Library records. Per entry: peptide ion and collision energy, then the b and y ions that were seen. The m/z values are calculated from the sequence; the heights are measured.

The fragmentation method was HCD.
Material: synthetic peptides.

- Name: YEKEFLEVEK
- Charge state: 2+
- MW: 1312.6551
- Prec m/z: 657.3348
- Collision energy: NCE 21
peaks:
MZ 147.113, height 25, annotation y1;
MZ 276.155, height 19, annotation y2;
MZ 293.113, height 31, annotation b2;
MZ 375.224, height 24, annotation y3;
MZ 421.208, height 10, annotation b3;
MZ 504.266, height 16, annotation y4;
MZ 511.282, height 100, annotation y8 2+;
MZ 550.251, height 17, annotation b4;
MZ 575.803, height 21, annotation y9 2+;
MZ 584.282, height 3, annotation b9 2+;
MZ 617.350, height 45, annotation y5;
MZ 697.319, height 11, annotation b5;
MZ 764.419, height 29, annotation y6;
MZ 810.403, height 13, annotation b6;
MZ 893.461, height 40, annotation y7;
MZ 939.446, height 16, annotation b7;
MZ 1021.556, height 39, annotation y8;
MZ 1038.514, height 16, annotation b8;
MZ 1167.557, height 20, annotation b9

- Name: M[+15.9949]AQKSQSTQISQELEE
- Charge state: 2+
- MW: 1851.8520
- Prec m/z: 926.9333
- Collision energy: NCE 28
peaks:
MZ 148.060, height 5, annotation y1;
MZ 219.080, height 10, annotation b2;
MZ 277.103, height 17, annotation y2;
MZ 347.138, height 21, annotation b3;
MZ 390.187, height 17, annotation y3;
MZ 475.233, height 10, annotation b4;
MZ 503.735, height 30, annotation b9 2+;
MZ 519.230, height 13, annotation y4;
MZ 560.277, height 27, annotation b10 2+;
MZ 562.265, height 8, annotation b5;
MZ 603.793, height 13, annotation b11 2+;
MZ 647.288, height 11, annotation y5;
MZ 667.822, height 16, annotation b12 2+;
MZ 690.324, height 22, annotation b6;
MZ 732.343, height 100, annotation b13 2+;
MZ 734.320, height 19, annotation y6;
MZ 777.356, height 14, annotation b7;
MZ 788.885, height 14, annotation b14 2+;
MZ 817.897, height 2, annotation y14 2+;
MZ 847.404, height 8, annotation y7;
MZ 853.407, height 11, annotation b15 2+;
MZ 878.404, height 14, annotation b8;
MZ 975.463, height 5, annotation y8;
MZ 1006.462, height 30, annotation b9;
MZ 1119.546, height 64, annotation b10;
MZ 1206.578, height 17, annotation b11;
MZ 1334.637, height 12, annotation b12;
MZ 1463.679, height 13, annotation b13;
MZ 1506.728, height 3, annotation y13;
MZ 1576.764, height 2, annotation b14

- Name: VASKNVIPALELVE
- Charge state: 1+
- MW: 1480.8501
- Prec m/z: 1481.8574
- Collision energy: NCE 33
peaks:
MZ 171.113, height 6, annotation b2;
MZ 247.129, height 4, annotation y2;
MZ 258.145, height 6, annotation b3;
MZ 386.240, height 11, annotation b4;
MZ 489.255, height 3, annotation y4;
MZ 500.283, height 65, annotation b5;
MZ 599.351, height 100, annotation b6;
MZ 712.435, height 86, annotation b7;
MZ 770.429, height 55, annotation y7;
MZ 809.488, height 5, annotation b8;
MZ 880.525, height 21, annotation b9;
MZ 883.513, height 9, annotation y8;
MZ 993.609, height 15, annotation b10;
MZ 1122.652, height 16, annotation b11;
MZ 1235.736, height 9, annotation b12;
MZ 1334.804, height 5, annotation b13

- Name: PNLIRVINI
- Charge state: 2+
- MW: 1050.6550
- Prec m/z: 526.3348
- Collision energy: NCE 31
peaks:
MZ 132.102, height 32, annotation y1;
MZ 212.103, height 72, annotation b2;
MZ 246.145, height 18, annotation y2;
MZ 297.690, height 11, annotation b5 2+;
MZ 325.187, height 24, annotation b3;
MZ 347.224, height 14, annotation b6 2+;
MZ 403.766, height 12, annotation b7 2+;
MZ 438.271, height 6, annotation b4;
MZ 460.787, height 11, annotation b8 2+;
MZ 594.372, height 8, annotation b5;
MZ 614.398, height 28, annotation y5;
MZ 693.441, height 22, annotation b6;
MZ 727.482, height 62, annotation y6;
MZ 806.525, height 31, annotation b7;
MZ 840.567, height 79, annotation y7;
MZ 920.568, height 26, annotation b8;
MZ 954.609, height 100, annotation y8

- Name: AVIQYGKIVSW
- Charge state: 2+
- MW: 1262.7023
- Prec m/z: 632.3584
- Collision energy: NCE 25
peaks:
MZ 171.113, height 32, annotation b2;
MZ 205.097, height 43, annotation y1;
MZ 284.197, height 21, annotation b3;
MZ 292.129, height 100, annotation y2;
MZ 380.721, height 1, annotation b7 2+;
MZ 391.198, height 7, annotation y3;
MZ 412.255, height 14, annotation b4;
MZ 437.263, height 2, annotation b8 2+;
MZ 486.797, height 2, annotation b9 2+;
MZ 490.764, height 12, annotation y8 2+;
MZ 504.282, height 3, annotation y4;
MZ 530.313, height 5, annotation b10 2+;
MZ 547.306, height 40, annotation y9 2+;
MZ 575.319, height 15, annotation b5;
MZ 689.398, height 59, annotation y6;
MZ 760.435, height 9, annotation b7;
MZ 852.461, height 83, annotation y7;
MZ 873.519, height 29, annotation b8;
MZ 972.588, height 60, annotation b9;
MZ 980.520, height 40, annotation y8;
MZ 1059.620, height 23, annotation b10;
MZ 1093.604, height 20, annotation y9

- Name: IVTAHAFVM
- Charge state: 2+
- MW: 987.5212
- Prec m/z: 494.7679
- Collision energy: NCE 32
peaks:
MZ 150.058, height 100, annotation y1;
MZ 213.160, height 38, annotation b2;
MZ 249.127, height 21, annotation y2;
MZ 261.655, height 4, annotation b5 2+;
MZ 297.174, height 4, annotation b6 2+;
MZ 314.207, height 3, annotation b3;
MZ 522.303, height 22, annotation b5;
MZ 593.341, height 58, annotation b6;
MZ 604.291, height 15, annotation y5;
MZ 675.328, height 5, annotation y6;
MZ 740.409, height 65, annotation b7;
MZ 776.376, height 31, annotation y7;
MZ 839.477, height 15, annotation b8;
MZ 875.444, height 14, annotation y8

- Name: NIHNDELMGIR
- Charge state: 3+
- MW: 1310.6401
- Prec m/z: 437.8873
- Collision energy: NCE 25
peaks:
MZ 175.119, height 10, annotation y1;
MZ 238.636, height 11, annotation y4 2+;
MZ 288.203, height 4, annotation y2;
MZ 295.178, height 3, annotation y5 2+;
MZ 297.635, height 3, annotation b5 2+;
MZ 345.224, height 82, annotation y3;
MZ 362.156, height 8, annotation b6 2+;
MZ 365.193, height 5, annotation b3;
MZ 418.698, height 1, annotation b7 2+;
MZ 476.265, height 100, annotation y4;
MZ 479.236, height 3, annotation b4;
MZ 542.764, height 5, annotation y9 2+;
MZ 589.349, height 20, annotation y5;
MZ 594.263, height 10, annotation b5;
MZ 599.306, height 1, annotation y10 2+;
MZ 723.306, height 61, annotation b6;
MZ 836.390, height 27, annotation b7;
MZ 947.461, height 1, annotation y8